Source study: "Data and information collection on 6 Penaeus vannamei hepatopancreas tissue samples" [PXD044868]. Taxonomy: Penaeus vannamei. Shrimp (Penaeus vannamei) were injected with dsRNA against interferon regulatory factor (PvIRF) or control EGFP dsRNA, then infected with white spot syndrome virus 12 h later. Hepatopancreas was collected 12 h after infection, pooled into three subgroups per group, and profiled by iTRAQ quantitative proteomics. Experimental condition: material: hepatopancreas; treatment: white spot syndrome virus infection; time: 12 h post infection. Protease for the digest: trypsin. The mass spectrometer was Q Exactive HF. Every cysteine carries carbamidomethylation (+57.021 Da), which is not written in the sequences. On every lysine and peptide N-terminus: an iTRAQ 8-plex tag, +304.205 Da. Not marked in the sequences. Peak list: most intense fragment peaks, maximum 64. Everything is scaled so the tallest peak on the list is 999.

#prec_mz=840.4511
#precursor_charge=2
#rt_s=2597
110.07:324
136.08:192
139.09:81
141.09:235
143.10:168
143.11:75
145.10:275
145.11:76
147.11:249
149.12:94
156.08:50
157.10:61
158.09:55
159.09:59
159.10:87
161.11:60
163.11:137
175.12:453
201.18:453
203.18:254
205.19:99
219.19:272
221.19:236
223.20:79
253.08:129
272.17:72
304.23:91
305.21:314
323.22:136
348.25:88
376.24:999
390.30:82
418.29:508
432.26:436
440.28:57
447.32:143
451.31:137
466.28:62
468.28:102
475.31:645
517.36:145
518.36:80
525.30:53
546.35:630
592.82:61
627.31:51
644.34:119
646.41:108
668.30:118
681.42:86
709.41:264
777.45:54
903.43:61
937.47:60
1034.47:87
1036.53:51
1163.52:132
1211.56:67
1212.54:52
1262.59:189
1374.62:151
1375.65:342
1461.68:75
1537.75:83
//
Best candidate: LVEMCVPDASVR - 90%
PTMs: only the fixed ones
Molecular formula: C64[13C]7H122N19[15N]O22S2
Precursor mass error: +11.1 ppm
Explained intensity: 23%
Bond coverage: 8 of 11
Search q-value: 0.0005
Ion assignments:
ion	m/z
y1-NH3	158.09
y1	175.12
a1	390.30
b1	418.29
y4	432.26
b2	517.36
y6-NH3	627.31
y6	644.34
b3	646.41
b4	777.45
y8	903.43
b5	937.47
y9	1034.47
b6	1036.53
y10	1163.52
y11	1262.59